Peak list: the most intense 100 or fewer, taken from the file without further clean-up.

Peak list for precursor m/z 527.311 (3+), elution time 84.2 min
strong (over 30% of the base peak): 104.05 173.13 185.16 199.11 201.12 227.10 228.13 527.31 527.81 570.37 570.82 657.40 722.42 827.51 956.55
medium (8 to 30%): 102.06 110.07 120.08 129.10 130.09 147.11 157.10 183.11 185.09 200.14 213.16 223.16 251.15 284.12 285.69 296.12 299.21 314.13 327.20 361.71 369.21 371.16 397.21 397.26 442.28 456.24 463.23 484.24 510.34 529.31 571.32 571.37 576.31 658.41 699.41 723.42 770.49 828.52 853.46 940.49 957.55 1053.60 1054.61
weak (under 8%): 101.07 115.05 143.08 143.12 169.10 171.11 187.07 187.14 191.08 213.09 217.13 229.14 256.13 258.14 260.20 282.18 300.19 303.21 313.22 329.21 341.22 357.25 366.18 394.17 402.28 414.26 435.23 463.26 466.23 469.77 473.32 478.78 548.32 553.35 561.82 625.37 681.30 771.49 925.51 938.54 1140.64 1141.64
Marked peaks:
* 147.11 = y1
* 303.21 = y2
* 402.28 = y3
* 473.32 = y4
* 570.37 = y5
* 285.69 = y5^2
* 657.40 = y6
* 329.21 = y6^2
* 770.49 = y7
* 827.51 = y8
* 414.26 = y8^2
* 956.55 = y9
* 478.78 = y9^2
* 1053.60 = y10
* 1140.64 = y11
* 570.82 = y11^2
* 115.05 = b2
* 228.13 = b3
* 327.20 = b4
* 129.10 = y1-H2O
* 130.09 = y1-NH3
* 553.35 = y5-NH3
* 938.54 = y9-H2O
* 469.77 = y9-H2O^2
* 561.82 = y11-H2O^2
* 200.14 = a3
* 299.21 = a4
* 256.13 = internal SPA
* 258.14 = internal GLS
* 282.18 = internal VIS-H2O
* 284.12 = internal PEG
* 296.12 = internal SPE-H2O
* 300.19 = internal VIS
* 314.13 = internal SPE
* 369.21 = internal LSPA
* 371.16 = internal SPEG
* 397.21 = internal PEGL
* 484.24 = internal PEGLS
* 102.06 = imm(E)
* 229.14 = b3 iso1
* 571.32 = y11^2 iso1
* 571.37 = y5 iso1
* 658.41 = y6 iso1
* 771.49 = y7 iso1
* 828.52 = y8 iso1
* 957.55 = y9 iso1
* 1054.61 = y10 iso1
* 1141.64 = y11 iso1
Top candidate: GGLVISPEGLSPAVRK
Estimated probability: 99%
Chemical formula: C70H122N20O21
Explained intensity: 51%
Bonds covered: 14 of 15
Observed mass: 1578.911 Da
Stretches of unproven order: none

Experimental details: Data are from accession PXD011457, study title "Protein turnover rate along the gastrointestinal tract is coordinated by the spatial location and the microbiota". Origin (species): Mus musculus. Conditions of this sample: fraction: SAX fraction pH 11. Enzyme: trypsin. Precursors were fragmented using HCD.